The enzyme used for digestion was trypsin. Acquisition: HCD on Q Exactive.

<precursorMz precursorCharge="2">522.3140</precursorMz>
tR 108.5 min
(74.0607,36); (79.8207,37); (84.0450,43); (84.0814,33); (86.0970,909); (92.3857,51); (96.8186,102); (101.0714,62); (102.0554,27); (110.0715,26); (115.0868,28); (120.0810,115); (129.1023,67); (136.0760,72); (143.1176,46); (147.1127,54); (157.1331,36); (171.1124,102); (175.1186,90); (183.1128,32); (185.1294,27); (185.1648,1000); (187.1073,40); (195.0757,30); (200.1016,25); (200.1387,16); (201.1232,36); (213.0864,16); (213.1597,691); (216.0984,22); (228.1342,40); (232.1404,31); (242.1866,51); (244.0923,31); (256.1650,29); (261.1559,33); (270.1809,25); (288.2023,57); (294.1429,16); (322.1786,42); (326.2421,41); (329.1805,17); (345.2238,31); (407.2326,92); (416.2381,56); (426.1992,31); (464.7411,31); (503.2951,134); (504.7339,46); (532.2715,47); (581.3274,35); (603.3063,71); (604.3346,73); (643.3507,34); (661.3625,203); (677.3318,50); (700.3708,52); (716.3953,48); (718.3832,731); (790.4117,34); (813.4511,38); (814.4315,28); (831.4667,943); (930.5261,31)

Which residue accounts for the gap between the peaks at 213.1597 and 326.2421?
Delta = 113.0824; match: leucine or isoleucine (L/I) (residue mass 113.0841).

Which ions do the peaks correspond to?
imm T at 74.0607; imm L/I at 86.0970; int(LG-CO) at 143.1176; int(LG) at 171.1124; y1 at 175.1186; a2 at 185.1648; b2 at 213.1597; int(GGT) at 216.0984; int(LGG) at 228.1342; y2 at 232.1404; int(VLG) at 270.1809; y7-H2O^2 at 322.1786; b3 at 326.2421; int(LGGT) at 329.1805; y3 at 345.2238; y9-H2O^2 at 407.2326; y9^2 at 416.2381; y5 at 503.2951; y6 at 604.3346; y7-H2O at 643.3507; y7 at 661.3625; y8-H2O at 700.3708; y8 at 718.3832; y9-H2O at 813.4511; y9 at 831.4667; y10 at 930.5261

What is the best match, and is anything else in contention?
LVLGGTGTLGR
Confidence: 99%
Runners-up: none in contention

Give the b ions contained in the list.
b2 and b3.